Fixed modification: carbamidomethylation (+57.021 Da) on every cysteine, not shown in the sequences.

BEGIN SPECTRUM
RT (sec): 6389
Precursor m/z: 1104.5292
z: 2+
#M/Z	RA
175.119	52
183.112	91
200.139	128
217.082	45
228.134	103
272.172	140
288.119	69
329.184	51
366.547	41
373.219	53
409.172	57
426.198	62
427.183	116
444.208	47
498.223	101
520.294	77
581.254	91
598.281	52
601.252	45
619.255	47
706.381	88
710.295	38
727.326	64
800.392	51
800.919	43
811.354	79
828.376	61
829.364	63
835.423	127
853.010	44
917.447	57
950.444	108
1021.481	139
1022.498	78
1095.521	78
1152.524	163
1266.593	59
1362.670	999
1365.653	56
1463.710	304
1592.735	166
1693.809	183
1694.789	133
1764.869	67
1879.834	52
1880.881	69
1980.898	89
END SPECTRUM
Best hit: QVTDATETPIMADESVFTPR (prob. 99%)
Precursor mass error: +1.0 ppm | Intensity explained: 77% | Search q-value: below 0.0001 | Species: Bacillus atrophaeus | Measured neutral mass: 2207.044 Da
Fragment annotation: 175.119 (y1), 200.139 (a2), 217.082 (internal TD), 228.134 (b2), 272.172 (y2), 288.119 (internal TDA), 329.184 (b3), 373.219 (y3), 426.198 (b4-H2O), 427.183 (b4-NH3), 444.208 (b4), 498.223 (b5-NH3), 520.294 (y4), 598.281 (b6-H2O), 706.381 (y6), 727.326 (b7-H2O), 828.376 (b8-H2O), 829.364 (b8-NH3), 835.423 (y7), 950.444 (y8), 1021.481 (y9), 1095.521 (precursor-H2O^2+), 1152.524 (y10), 1362.670 (y12), 1463.710 (y13), 1592.735 (y14), 1693.809 (y15), 1764.869 (y16), 1980.898 (y18)

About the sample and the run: Derived from Bacillus atrophaeus ATCC 9372. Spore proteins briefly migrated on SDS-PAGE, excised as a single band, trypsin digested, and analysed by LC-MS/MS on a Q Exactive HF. Experimental condition: strain: ATCC 9372; material: spores; extract: SDS-PAGE single band, trypsin digest. enzyme=trypsin. The spectra were recorded on Q Exactive HF.